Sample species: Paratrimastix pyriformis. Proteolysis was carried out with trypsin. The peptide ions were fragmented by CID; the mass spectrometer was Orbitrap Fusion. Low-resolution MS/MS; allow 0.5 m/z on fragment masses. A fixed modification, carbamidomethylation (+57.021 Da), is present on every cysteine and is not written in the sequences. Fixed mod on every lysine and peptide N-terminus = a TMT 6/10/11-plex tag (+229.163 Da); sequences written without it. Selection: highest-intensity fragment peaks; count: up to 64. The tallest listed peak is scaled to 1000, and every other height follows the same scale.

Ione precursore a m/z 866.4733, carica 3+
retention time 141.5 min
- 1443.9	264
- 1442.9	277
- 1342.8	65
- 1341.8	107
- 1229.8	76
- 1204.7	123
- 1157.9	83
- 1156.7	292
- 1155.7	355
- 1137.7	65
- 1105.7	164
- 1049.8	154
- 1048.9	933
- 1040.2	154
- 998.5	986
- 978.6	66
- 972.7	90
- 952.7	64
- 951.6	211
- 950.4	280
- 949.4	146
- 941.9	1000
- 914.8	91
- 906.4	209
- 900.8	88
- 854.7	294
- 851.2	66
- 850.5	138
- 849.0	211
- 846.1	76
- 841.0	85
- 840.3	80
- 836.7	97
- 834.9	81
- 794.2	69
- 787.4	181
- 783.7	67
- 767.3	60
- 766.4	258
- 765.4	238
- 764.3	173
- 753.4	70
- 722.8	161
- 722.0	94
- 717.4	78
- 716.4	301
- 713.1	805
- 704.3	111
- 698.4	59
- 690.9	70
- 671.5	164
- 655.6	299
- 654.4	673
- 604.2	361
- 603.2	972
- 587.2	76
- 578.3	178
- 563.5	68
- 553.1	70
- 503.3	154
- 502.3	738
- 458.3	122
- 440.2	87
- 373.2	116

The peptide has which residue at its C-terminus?
Arginine, i.e. R.

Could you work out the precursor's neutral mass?
Take the m/z, subtract 1.00728, multiply what remains by 3, and you get 2596.398 Da.

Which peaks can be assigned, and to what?
m/z 502.3: y4
m/z 603.2: y5 +T
m/z 716.4: y6 +L
m/z 787.4: y7 +A
m/z 1155.7: y11
m/z 578.3: y11²⁺
m/z 972.7: y18²⁺
m/z 458.3: b2 +EV
m/z 654.4: b4 +PV
m/z 850.5: b6 +PV
m/z 978.6: b7 +Q
m/z 563.5: b8²⁺ +F
m/z 1341.8: b10 +DT
m/z 1442.9: b11 +T
m/z 722.0: b11²⁺
m/z 906.4: b15²⁺
m/z 941.9: b16²⁺ +A
m/z 998.5: b17²⁺ +L
m/z 1048.9: b18²⁺ +T
m/z 698.4: y6-H2O
m/z 1137.7: y11-H2O
m/z 440.2: b2-H2O
m/z 713.1: b11-H2O²⁺
m/z 503.3: y4+i
m/z 604.2: y5+i
m/z 717.4: y6+i
m/z 1156.7: y11+i
m/z 1342.8: b10+i
m/z 1443.9: b11+i

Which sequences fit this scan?
EVPVPVQFDTTPSALALTPTER
Estimated probability: 99%

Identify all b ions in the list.
b2, b4, b6, b7, b8, b10, b11, b15, b16, b17 and b18.

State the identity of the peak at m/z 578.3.
The annotation at m/z 578.3 is y11²⁺, which stands for the last 11 residues (PSALALTPTER), charge 2+.